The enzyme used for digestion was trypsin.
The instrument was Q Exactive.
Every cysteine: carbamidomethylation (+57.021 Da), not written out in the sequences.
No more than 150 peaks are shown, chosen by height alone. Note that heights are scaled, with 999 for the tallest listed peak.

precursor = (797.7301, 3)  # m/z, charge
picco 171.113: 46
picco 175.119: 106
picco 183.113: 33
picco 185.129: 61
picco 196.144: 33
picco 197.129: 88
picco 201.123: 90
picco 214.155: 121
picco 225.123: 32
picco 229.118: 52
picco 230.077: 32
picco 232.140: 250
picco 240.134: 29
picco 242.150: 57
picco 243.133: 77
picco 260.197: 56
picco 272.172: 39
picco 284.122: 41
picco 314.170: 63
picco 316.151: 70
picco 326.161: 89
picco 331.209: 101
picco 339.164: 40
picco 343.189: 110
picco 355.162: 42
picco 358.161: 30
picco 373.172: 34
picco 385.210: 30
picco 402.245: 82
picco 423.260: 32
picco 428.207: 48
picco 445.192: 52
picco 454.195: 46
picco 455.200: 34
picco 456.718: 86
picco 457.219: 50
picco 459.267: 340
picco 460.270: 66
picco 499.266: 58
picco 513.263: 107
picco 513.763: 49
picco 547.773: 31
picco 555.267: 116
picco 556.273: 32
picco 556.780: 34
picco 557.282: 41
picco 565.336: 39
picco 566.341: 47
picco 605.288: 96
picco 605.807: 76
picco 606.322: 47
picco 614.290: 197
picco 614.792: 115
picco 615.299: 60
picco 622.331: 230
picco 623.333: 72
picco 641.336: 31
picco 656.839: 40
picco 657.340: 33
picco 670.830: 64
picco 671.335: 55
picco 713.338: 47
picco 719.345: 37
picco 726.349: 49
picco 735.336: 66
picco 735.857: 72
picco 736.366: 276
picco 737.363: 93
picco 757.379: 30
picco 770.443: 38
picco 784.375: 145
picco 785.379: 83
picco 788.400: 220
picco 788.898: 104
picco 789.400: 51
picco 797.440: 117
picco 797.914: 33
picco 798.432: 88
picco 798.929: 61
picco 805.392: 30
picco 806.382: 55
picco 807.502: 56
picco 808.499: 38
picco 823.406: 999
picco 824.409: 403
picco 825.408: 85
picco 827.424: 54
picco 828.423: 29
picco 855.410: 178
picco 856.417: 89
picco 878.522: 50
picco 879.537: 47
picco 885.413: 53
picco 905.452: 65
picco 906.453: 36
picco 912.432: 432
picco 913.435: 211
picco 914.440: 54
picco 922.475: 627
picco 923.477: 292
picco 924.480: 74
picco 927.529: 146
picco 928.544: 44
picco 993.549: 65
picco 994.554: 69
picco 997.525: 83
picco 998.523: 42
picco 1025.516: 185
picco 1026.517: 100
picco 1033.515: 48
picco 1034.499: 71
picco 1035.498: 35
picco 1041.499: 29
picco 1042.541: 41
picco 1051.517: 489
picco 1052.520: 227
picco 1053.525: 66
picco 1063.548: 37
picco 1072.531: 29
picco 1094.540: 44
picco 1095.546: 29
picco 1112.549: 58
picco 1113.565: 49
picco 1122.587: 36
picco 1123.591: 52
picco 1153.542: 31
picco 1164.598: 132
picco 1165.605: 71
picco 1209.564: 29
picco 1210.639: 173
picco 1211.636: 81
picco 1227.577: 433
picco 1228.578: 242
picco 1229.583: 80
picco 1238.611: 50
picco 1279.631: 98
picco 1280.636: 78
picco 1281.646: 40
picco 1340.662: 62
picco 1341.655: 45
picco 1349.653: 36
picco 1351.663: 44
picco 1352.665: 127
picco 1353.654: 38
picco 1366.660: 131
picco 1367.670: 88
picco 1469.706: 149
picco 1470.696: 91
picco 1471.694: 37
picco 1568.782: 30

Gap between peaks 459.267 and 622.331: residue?
The two peaks differ by 163.064; this matches tyrosine (Y), residue mass 163.063.

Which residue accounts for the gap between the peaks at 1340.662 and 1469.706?
Between the peaks lies a gap of 129.044, matching glutamate (E), for which the residue mass is 129.043.

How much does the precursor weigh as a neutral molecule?
Neutral mass = 3 × (m/z − 1.00728) = 2390.168 Da.

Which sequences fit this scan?
WRPDGTAAGLSDLEVSNYGAVGR
Estimated confidence: 99%

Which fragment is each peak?
171.113 [int GL], 175.119 [y1], 183.113 [int LS-H2O], 201.123 [int LS], 225.123 [int LE-H2O], 229.118 [int DL], 232.140 [y2], 242.150 [int AGL], 243.133 [int LE], 316.151 [int LSD], 326.161 [b2-NH3], 331.209 [y3], 343.189 [b2], 358.161 [int DLE], 373.172 [int GLSD], 402.245 [y4], 428.207 [b8++], 445.192 [int SDLE], 456.718 [b9++], 457.219 [b9++ M+1], 459.267 [y5], 460.270 [y5 M+1], 513.263 [b10++], 513.763 [b10++ M+1], 547.773 [b11-H2O++], 555.267 [b4], 556.273 [b4 M+1], 556.780 [b11++], 557.282 [b11++ M+1], 605.288 [b12-H2O++], 614.290 [b12++], 614.792 [b12++ M+1], 615.299 [b12++ M+2], 622.331 [y6], 623.333 [y6 M+1], 670.830 [b13++], 671.335 [b13++ M+1], 713.338 [b6], 719.345 [y7-NH3], 726.349 [b14-H2O++], 736.366 [y7], 737.363 [y7 M+1], 784.375 [b7], 785.379 [b7 M+1], 805.392 [y8-H2O], 806.382 [y8-NH3], 823.406 [y8], 824.409 [y8 M+1], 825.408 [y8 M+2], 855.410 [b8], 856.417 [b8 M+1], 905.452 [y9-NH3], 906.453 [y9-NH3 M+1], 912.432 [b9], 913.435 [b9 M+1], 914.440 [b9 M+2], 922.475 [y9], 923.477 [y9 M+1], 924.480 [y9 M+2], 997.525 [a10], 998.523 [a10 M+1], 1025.516 [b10], 1026.517 [b10 M+1], 1033.515 [y10-H2O], 1034.499 [y10-NH3], 1035.498 [y10-NH3 M+1], 1051.517 [y10], 1052.520 [y10 M+1], 1053.525 [y10 M+2], 1094.540 [b11-H2O], 1095.546 [b11-H2O M+1], 1112.549 [b11], 1164.598 [y11], 1165.605 [y11 M+1], 1209.564 [b12-H2O], 1227.577 [b12], 1228.578 [b12 M+1], 1229.583 [b12 M+2], 1279.631 [y12], 1280.636 [y12 M+1], 1281.646 [y12 M+2], 1340.662 [b13], 1341.655 [b13 M+1], 1366.660 [y13], 1367.670 [y13 M+1], 1469.706 [b14], 1568.782 [b15]
Another precursor seems to contribute: LAEAPADPEALTGLAR/2 at m/z 797.93, with 185.129 [b2], 314.170 [b3], 385.210 [b4], 927.529 [y9], 1210.639 [y12]